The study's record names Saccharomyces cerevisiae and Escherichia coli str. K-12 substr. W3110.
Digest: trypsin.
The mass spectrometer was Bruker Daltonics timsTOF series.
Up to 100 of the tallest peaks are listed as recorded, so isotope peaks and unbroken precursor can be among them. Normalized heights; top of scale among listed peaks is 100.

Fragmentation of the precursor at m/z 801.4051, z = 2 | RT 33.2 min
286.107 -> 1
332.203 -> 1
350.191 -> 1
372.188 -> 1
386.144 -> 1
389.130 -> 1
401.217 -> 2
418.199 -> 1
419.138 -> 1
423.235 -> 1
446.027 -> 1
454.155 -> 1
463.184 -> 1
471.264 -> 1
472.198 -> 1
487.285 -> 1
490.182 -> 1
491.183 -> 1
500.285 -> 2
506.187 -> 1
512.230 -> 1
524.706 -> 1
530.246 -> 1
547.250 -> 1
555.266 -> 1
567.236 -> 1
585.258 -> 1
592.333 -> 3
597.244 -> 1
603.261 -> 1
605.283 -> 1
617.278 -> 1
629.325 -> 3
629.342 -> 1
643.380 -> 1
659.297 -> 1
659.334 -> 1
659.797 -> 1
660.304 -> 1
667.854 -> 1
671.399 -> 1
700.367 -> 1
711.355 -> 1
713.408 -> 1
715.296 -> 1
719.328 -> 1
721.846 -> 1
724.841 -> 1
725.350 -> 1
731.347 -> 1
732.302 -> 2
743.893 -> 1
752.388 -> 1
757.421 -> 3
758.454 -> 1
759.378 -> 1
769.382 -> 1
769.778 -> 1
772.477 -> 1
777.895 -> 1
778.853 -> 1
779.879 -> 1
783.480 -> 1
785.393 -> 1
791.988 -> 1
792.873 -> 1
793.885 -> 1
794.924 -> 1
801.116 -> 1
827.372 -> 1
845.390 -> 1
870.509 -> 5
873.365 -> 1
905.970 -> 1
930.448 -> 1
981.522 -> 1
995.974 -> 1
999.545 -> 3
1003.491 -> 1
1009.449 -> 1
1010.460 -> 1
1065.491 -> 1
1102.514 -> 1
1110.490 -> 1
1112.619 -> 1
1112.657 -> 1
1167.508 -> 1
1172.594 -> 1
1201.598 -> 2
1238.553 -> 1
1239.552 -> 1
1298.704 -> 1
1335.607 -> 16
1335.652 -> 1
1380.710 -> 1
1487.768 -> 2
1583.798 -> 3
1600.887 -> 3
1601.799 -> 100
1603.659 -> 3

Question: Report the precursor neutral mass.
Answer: It is 1600.796 Da, since (m/z − 1.00728) × 2 gives that value.

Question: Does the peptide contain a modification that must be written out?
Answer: No modification to report.

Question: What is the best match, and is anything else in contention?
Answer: DSTDALELKEVPER
Reliability: almost certain, 99%

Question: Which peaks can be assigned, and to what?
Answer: 1601.799 [parent], 870.509 [y7], 629.325 [y5], 999.545 [y8], 757.421 [y6], 592.333 [y10^2+], 1201.598 [b11], 732.302 [b7], 500.285 [y4], 401.217 [y3], 743.893 [y13^2+], 490.182 [b5], 1102.514 [b10], 1298.704 [y11], 585.258 [b6-18], 827.372 [b8-18], 491.183 [b5 iso1], 603.261 [b6], 419.138 [b4], 700.367 [y12^2+], 286.107 [b3-18], 1112.619 [y9], 981.522 [y8-18], 845.390 [b8]

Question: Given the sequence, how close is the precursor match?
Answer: We calculate m/z 801.4045, so the error is +0.8 ppm.

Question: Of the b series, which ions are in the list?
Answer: b4, b5, b6, b7, b8, b10 and b11.

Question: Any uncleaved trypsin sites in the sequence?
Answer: Uncut after K9; total 1.